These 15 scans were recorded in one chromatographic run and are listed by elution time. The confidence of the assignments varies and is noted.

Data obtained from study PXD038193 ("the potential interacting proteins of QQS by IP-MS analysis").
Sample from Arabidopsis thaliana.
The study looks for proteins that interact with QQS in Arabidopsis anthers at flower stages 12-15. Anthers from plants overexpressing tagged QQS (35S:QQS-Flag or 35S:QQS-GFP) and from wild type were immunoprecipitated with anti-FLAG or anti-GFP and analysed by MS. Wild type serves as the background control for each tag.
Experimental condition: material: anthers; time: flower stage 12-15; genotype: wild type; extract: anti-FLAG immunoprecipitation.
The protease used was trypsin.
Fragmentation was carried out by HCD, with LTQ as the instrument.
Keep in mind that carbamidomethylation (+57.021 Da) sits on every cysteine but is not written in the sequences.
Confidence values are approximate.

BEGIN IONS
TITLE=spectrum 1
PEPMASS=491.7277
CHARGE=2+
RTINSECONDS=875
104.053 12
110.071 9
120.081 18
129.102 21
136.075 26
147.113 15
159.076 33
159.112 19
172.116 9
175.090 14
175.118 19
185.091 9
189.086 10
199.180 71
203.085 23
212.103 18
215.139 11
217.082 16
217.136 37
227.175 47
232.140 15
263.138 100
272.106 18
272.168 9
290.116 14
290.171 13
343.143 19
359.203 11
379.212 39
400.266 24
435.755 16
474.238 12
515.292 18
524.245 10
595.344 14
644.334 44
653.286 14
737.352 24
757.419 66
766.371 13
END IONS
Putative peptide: TDLEEYGR
Confidence in the match: highly likely
Observed mass: 981.441 Da
Order not shown by the fragments: T1-D2, E5-Y6
Fragment ions: 175.118 y1; 232.140 y2; 524.245 y4; 653.286 y5; 766.371 y6; 217.082 b2; 189.086 a2; 136.075 Y immonium

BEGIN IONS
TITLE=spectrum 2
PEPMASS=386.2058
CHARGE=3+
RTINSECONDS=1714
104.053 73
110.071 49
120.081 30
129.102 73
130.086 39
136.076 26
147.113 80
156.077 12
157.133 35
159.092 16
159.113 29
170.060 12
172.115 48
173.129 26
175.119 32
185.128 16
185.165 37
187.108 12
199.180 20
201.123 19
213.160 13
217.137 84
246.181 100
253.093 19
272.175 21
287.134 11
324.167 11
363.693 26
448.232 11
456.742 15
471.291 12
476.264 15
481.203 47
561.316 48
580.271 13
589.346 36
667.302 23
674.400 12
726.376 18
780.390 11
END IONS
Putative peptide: MISVHDLDVK
Confidence in the match: highly likely
Observed mass: 1155.596 Da
Order not shown by the fragments: M1-I2, S3-V4, H5-D8
Fragment ions: 147.113 y1; 246.181 y2; 726.376 y6; 363.693 y6^2; 456.742 y8^2; 129.102 y1-18; 130.086 y1-17; 448.232 y8-17^2; 217.137 a2; 159.113 internal SV-28; 173.129 internal IS-28; 187.108 internal SV; 201.123 internal IS; 253.093 internal HD; 324.167 internal SVH; 481.203 internal HDLD; 104.053 M immonium; 110.071 H immonium

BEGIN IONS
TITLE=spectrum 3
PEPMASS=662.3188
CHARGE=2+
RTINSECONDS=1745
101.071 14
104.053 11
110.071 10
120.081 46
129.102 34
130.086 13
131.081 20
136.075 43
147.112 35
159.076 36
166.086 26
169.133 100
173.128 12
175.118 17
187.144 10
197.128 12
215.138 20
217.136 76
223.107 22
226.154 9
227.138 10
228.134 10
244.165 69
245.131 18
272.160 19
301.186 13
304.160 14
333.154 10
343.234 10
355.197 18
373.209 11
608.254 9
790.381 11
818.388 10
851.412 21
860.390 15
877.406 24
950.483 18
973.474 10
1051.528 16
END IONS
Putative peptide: DAFSLCVQQGAK
Confidence in the match: about even
Observed mass: 1322.623 Da
Fragment ions: 147.112 y1; 790.381 y7; 129.102 y1-18; 130.086 y1-17; 973.474 y9-17; 159.076 a2; 101.071 Q immonium; 120.081 F immonium

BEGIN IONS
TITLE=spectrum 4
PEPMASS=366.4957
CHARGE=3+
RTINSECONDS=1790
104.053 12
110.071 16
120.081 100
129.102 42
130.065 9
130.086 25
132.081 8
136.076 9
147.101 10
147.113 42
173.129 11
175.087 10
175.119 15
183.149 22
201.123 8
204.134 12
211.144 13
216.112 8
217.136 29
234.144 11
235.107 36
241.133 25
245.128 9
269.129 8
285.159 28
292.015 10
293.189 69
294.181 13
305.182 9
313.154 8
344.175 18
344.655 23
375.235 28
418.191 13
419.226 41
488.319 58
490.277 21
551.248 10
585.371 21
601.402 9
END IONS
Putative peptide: DFFHDMASK
Confidence in the match: almost certain
Observed mass: 1096.465 Da
Order not shown by the fragments: D1-F2, D5-M6
Fragment ions: 147.113 y1; 234.144 y2; 305.182 y3; 551.248 y5; 344.655 y6^2; 418.191 y7^2; 129.102 y1-18; 130.086 y1-17; 235.107 a2; 104.053 M immonium; 110.071 H immonium; 120.081 F immonium

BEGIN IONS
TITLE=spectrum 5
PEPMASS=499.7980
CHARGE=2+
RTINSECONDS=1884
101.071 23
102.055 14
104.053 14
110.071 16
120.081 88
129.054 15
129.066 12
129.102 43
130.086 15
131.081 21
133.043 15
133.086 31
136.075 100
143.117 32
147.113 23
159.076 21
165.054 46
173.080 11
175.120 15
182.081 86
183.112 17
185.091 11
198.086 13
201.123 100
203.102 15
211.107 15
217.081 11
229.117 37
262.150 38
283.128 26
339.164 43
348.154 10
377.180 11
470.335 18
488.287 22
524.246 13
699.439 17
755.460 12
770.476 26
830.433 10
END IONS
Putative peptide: DLAGATPLLK
Confidence in the match: highly likely
Observed mass: 997.581 Da
Order not shown by the fragments: D1-L2, G4-T6, P7-L9
Fragment ions: 147.113 y1; 470.335 y4; 699.439 y7; 770.476 y8; 229.117 b2; 129.102 y1-18; 130.086 y1-17; 211.107 b2-18; 339.164 b4-18; 201.123 a2

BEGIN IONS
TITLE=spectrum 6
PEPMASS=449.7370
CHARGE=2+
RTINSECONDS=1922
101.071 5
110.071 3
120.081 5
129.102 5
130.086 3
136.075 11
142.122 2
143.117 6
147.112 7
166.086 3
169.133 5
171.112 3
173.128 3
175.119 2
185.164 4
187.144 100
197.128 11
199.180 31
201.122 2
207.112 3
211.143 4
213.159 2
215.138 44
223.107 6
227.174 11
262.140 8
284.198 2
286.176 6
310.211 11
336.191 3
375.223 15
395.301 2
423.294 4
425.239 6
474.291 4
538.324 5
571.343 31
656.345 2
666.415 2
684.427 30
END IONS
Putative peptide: IEFNFTK
Confidence in the match: highly likely
Observed mass: 897.459 Da
Order not shown by the fragments: I1-E2, F3-T6
Fragment ions: 147.112 y1; 656.345 y5; 129.102 y1-18; 130.086 y1-17; 215.138 a2; 120.081 F immonium
Probable second peptide in the scan: TILPVIDK, charge 2, m/z 449.78; its peaks: 262.140 y2; 375.223 y3; 474.291 y4; 571.343 y5; 684.427 y6

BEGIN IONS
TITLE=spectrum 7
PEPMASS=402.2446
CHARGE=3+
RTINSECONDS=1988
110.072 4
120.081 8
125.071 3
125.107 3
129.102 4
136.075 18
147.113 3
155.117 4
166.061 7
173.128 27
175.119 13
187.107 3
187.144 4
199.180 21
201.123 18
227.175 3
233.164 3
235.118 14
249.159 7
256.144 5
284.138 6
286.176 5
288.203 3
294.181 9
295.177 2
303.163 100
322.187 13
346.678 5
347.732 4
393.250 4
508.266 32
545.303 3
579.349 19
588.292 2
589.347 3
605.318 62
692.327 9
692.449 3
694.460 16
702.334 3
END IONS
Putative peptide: LYPHPPVLIR
Confidence in the match: highly likely
Observed mass: 1203.712 Da
Order not shown by the fragments: L1-H4, P5-L8
Fragment ions: 175.119 y1; 288.203 y2; 694.460 y6; 347.732 y6^2; 249.159 a2; 110.072 H immonium; 136.075 Y immonium

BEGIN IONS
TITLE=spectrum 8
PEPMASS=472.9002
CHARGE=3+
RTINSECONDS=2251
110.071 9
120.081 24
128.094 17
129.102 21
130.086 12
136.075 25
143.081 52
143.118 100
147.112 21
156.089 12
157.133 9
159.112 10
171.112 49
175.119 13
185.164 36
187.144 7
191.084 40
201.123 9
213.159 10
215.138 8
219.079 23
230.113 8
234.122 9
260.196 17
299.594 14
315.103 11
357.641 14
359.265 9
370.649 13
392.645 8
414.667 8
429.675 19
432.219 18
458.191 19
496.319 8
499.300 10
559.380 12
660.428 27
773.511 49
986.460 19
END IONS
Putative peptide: SMVIDMEDHVLK
Confidence in the match: almost certain
Observed mass: 1415.679 Da
Order not shown by the fragments: S1-M2, V3-I4, D5-D8
Fragment ions: 147.112 y1; 260.196 y2; 359.265 y3; 496.319 y4; 986.460 y8; 219.079 b2; 129.102 y1-18; 130.086 y1-17; 191.084 a2; 110.071 H immonium

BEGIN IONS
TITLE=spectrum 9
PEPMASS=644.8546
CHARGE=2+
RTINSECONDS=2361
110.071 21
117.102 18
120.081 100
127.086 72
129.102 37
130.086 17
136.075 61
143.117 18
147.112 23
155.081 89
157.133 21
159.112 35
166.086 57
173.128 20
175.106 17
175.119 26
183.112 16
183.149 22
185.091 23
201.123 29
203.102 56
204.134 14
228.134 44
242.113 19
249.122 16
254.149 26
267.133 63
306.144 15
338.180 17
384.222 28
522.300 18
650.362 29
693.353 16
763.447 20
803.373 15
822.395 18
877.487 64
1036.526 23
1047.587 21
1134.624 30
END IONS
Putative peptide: GPSGINLQAIYR
Confidence in the match: almost certain
Observed mass: 1287.695 Da
Order not shown by the fragments: G1-P2, G4-I5, A9-I10
Fragment ions: 175.119 y1; 338.180 y2; 522.300 y4; 650.362 y5; 763.447 y6; 877.487 y7; 1047.587 y9; 1134.624 y10; 155.081 b2; 242.113 b3; 127.086 a2; 136.075 Y immonium

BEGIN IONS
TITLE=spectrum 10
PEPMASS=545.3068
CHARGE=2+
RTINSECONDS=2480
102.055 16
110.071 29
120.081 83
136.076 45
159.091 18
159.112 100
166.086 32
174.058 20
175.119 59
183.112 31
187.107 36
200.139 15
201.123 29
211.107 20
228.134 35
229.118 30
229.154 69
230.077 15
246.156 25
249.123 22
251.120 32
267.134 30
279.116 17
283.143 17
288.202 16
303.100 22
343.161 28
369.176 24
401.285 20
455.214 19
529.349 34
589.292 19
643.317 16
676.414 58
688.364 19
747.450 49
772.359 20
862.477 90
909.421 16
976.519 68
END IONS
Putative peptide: INDAFQLLR
Confidence in the match: almost certain
Observed mass: 1088.599 Da
Order not shown by the fragments: none
Fragment ions: 175.119 y1; 288.202 y2; 401.285 y3; 529.349 y4; 676.414 y5; 747.450 y6; 862.477 y7; 976.519 y8; 228.134 b2; 343.161 b3; 211.107 b2-17; 200.139 a2; 230.077 internal ND; 120.081 F immonium

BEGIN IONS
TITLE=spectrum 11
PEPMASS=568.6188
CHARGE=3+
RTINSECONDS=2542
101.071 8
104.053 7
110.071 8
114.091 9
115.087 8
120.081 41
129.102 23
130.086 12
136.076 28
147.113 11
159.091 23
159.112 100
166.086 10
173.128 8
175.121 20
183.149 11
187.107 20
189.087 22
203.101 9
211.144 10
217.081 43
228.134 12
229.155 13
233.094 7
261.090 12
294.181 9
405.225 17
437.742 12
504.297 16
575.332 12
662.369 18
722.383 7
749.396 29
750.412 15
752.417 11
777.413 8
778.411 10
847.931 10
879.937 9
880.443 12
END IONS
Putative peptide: TTFGQYGSISSAVVMR
Confidence in the match: highly likely
Observed mass: 1702.835 Da
Order not shown by the fragments: F3-I9, V14-M15
Fragment ions: 175.121 y1; 405.225 y3; 504.297 y4; 575.332 y5; 662.369 y6; 749.396 y7; 203.101 b2; 101.071 Q immonium; 104.053 M immonium; 120.081 F immonium; 136.076 Y immonium

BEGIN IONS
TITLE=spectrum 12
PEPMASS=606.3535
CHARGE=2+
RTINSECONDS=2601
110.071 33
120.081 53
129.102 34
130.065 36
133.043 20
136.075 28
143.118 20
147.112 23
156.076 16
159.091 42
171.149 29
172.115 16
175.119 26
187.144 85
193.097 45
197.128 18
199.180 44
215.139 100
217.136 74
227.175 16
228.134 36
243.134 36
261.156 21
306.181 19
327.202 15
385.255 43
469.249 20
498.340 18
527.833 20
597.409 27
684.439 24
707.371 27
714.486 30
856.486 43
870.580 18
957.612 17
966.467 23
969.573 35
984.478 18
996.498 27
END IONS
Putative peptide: EILGDSVIPLR
Confidence in the match: almost certain
Observed mass: 1210.692 Da
Order not shown by the fragments: E1-I2, G4-D5, P9-L10
Fragment ions: 175.119 y1; 385.255 y3; 498.340 y4; 597.409 y5; 684.439 y6; 856.486 y8; 969.573 y9; 243.134 b2; 215.139 a2

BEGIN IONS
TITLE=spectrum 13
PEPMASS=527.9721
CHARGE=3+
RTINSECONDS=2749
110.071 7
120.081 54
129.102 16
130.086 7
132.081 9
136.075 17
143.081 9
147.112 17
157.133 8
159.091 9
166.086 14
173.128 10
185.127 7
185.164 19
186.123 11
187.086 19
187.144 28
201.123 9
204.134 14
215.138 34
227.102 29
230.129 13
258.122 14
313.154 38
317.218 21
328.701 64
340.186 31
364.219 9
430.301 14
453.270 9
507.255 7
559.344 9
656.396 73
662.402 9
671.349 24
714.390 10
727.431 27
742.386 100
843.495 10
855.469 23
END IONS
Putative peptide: NRDIVKEALEPLGK
Confidence in the match: highly likely
Observed mass: 1580.894 Da
Order not shown by the fragments: N1-E7, L9-P11
Fragment ions: 147.112 y1; 204.134 y2; 317.218 y3; 656.396 y6; 328.701 y6^2; 727.431 y7; 364.219 y7^2; 855.469 b7; 129.102 y1-18; 130.086 y1-17; 186.123 y2-18; 340.186 internal LEP; 453.270 internal LEPL

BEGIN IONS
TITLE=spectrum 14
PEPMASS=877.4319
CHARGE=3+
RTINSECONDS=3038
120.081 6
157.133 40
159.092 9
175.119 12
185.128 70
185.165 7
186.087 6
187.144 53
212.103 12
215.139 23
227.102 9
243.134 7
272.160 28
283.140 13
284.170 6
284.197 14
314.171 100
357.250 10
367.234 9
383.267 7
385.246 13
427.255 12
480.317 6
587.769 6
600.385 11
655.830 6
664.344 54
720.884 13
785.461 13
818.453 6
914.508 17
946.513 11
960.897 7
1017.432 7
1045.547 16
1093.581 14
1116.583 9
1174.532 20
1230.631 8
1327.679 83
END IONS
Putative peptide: TIGLIVLDGWGESDPDQYNCIHK
Confidence in the match: highly likely
Observed mass: 2629.274 Da
Order not shown by the fragments: T1-I2, I5-V6, D8-D14, P15-I21, H22-K23
Fragment ions: 284.170 y2; 1174.532 y9; 587.769 y9^2; 960.897 y16^2; 1017.432 y17^2; 215.139 b2; 272.160 b3; 385.246 b4; 367.234 b4-18; 480.317 b5-18; 187.144 a2; 357.250 a4; 284.197 internal IGL; 383.267 internal GLIV; 159.092 W immonium
Probable second peptide in the scan: AIELPNAMENAGAALIR, charge 2, m/z 877.47; its peaks: 175.119 y1; 185.128 b2; 314.171 b3; 427.255 b4; 600.385 y6; 785.461 y8; 914.508 y9; 1045.547 y10; 1116.583 y11; 1230.631 y12; 1327.679 y13

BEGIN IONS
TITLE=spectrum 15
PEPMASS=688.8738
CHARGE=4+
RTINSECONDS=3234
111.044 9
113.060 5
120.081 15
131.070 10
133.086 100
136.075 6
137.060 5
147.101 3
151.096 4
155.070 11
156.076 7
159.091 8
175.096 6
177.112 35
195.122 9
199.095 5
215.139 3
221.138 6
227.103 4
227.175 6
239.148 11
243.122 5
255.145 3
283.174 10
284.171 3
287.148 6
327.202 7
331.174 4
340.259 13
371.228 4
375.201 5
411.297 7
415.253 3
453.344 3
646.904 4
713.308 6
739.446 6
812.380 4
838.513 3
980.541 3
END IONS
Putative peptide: ELNGKPDLIIGNYSDGNLVASLLAHK picked at isotope +1
Confidence in the match: about even
Observed mass: 2751.466 Da (M+1 peak)
Fragment ions: 284.171 y2; 739.446 y7; 838.513 y8; 980.541 b9; 215.139 a2; 136.075 Y immonium